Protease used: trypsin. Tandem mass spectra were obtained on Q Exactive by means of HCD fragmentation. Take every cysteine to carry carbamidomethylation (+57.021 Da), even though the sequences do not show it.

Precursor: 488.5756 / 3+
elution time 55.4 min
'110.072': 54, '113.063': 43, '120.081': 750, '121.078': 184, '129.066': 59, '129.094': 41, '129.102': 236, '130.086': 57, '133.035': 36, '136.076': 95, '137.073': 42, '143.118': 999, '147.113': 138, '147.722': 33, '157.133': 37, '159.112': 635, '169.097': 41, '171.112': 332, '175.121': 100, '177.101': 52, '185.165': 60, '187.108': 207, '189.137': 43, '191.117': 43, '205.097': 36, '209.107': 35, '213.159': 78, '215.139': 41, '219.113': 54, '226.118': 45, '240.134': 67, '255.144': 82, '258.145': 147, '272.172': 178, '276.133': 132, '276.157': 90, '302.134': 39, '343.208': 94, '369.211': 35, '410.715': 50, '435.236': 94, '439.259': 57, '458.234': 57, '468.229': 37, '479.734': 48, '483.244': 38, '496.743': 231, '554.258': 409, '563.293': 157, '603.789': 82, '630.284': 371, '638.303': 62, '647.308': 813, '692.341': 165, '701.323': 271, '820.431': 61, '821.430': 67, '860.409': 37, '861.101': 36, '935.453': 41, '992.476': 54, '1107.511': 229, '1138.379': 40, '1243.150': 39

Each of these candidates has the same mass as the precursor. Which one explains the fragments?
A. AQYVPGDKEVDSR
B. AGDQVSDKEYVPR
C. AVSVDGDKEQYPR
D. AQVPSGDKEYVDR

Answer: C
b and y ions matched to peaks: 1 for A, 3 for B, 17 for C and 1 for D.

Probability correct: 99%
Assigned peaks: y(1) (175.121), y(2) (272.172), y(3) (435.236), y(4) (563.293), y(5) (692.341), y(6) (820.431), y(6)++ (410.715), y(7) (935.453), y(7)++ (468.229), y(8) (992.476), y(8)++ (496.743), y(9) (1107.511), y(9)++ (554.258), y(10)++ (603.789), y(11)++ (647.308), b(2) (171.112), b(3) (258.145), y(2)-NH3 (255.144), y(11)-H2O++ (638.303), b(3)-H2O (240.134), a(2) (143.118), internal-VS-CO (159.112), internal-VS-H2O (169.097), internal-VS (187.108), internal-SVD (302.134), Imm-Y (136.076)